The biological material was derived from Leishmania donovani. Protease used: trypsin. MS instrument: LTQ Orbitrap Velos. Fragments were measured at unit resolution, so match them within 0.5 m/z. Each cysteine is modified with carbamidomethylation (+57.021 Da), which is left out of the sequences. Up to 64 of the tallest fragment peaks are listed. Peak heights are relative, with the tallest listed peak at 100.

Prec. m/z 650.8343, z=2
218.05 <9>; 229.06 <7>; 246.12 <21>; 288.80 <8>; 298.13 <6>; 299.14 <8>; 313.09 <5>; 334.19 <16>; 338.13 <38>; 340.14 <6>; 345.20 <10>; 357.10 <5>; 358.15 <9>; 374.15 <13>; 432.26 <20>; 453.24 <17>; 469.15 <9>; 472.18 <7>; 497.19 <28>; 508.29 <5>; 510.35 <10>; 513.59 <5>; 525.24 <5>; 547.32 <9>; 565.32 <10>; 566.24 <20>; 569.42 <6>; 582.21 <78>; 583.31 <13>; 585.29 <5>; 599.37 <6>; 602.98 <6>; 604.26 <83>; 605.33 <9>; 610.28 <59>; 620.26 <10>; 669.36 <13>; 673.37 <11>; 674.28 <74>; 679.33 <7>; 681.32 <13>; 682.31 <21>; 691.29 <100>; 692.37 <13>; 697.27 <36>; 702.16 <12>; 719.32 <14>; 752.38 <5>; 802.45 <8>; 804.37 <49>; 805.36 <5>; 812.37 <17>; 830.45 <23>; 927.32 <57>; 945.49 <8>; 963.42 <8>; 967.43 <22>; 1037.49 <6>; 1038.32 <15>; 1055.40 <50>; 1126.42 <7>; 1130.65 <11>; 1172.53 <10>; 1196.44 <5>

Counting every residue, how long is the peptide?
A total of 12 residues.

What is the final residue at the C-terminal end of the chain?
R, that is, arginine.

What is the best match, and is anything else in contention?
  GIYYLSGDSVAR (very strong, 99%)

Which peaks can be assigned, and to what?
229.06 [y(2)-NH3]; 246.12 [y(2)]; 334.19 [b(3)]; 345.20 [y(3)]; 432.26 [y(4)]; 469.15 [a(4)]; 497.19 [b(4)]; 547.32 [y(5)]; 566.24 [y(10)++]; 582.21 [a(5)]; 604.26 [y(6)]; 605.33 [y(6) isotope]; 610.28 [b(5)]; 669.36 [a(6)]; 673.37 [y(7)-H2O]; 674.28 [y(7)-NH3]; 679.33 [b(6)-H2O]; 691.29 [y(7)]; 692.37 [y(7) isotope]; 697.27 [b(6)]; 804.37 [y(8)]; 805.36 [y(8) isotope]; 967.43 [y(9)]; 1037.49 [b(10)-H2O]; 1055.40 [b(10)]; 1126.42 [b(11)]; 1130.65 [y(10)]